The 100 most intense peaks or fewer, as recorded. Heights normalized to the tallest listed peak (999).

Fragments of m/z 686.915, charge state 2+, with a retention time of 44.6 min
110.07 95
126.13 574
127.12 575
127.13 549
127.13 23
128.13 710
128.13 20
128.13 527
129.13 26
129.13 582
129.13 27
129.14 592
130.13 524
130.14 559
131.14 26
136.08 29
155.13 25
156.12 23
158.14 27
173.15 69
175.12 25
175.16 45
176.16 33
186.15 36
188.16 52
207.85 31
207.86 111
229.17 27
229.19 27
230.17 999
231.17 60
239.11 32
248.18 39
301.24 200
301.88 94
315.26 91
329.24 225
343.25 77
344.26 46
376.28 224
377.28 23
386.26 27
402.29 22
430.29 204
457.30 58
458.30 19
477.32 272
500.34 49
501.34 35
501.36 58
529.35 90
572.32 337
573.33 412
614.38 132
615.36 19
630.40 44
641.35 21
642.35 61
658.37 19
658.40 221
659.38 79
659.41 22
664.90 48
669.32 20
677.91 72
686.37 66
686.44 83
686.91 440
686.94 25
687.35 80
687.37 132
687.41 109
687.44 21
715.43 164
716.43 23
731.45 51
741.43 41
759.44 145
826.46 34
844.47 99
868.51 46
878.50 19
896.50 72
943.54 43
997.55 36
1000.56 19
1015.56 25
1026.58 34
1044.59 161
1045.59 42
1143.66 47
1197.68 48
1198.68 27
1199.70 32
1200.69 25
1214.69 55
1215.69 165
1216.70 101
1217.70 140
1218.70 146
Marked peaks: 376.28 (y1); 477.32 (y2); 614.38 (y3); 715.43 (y4); 844.47 (y5); 943.54 (y6); 1044.59 (y7); 329.24 (b1); 430.29 (b2); 529.35 (b3); 658.40 (b4); 759.44 (b5); 896.50 (b6); 997.55 (b7); 826.46 (y5-H2O); 1026.58 (y7-H2O); 741.43 (b5-H2O); 878.50 (b6-H2O); 301.24 (a1); 402.29 (a2); 501.36 (a3); 630.40 (a4); 731.45 (a5); 868.51 (a6); 677.91 (parent-H2O²⁺); 686.91 (parent²⁺); 110.07 (imm. H); 230.17 (tag ion); 126.13 (reporter ion); 127.12 (reporter ion); 127.13 (reporter ion); 127.13 (reporter ion); 128.13 (reporter ion); 128.13 (reporter ion); 128.13 (reporter ion); 129.13 (reporter ion); 129.13 (reporter ion); 129.13 (reporter ion); 129.14 (reporter ion); 130.13 (reporter ion); 130.14 (reporter ion); 131.14 (reporter ion); 231.17 (tag ion isotope); 377.28 (y1 isotope); 659.41 (b4 isotope); 716.43 (y4 isotope); 1045.59 (y7 isotope)
Proposed sequence: [+229.1629]-VTVETHTK[+229.1629] (99%)
Modified residues: a TMT 6/10/11-plex tag on the N-terminus and a TMT 6/10/11-plex tag on K8 | Chemical formula: C55[13C]8H107N13[15N]2O18 | Explained intensity: 74% | From protein: Titin (Ttn, A2ASS6) | Protein positions: 31574-31581 | Protein's organism: Mus musculus | Precursor neutral mass: 1371.815 Da

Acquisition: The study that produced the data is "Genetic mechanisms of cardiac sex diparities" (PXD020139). Sample species: Mus musculus. The sample: material: heart; mixed conditions: sexes and strains or genotypes in one TMT set; fraction: 3. Protein digestion was performed with trypsin. Recorded with HCD fragmentation (instrument: Q Exactive HF).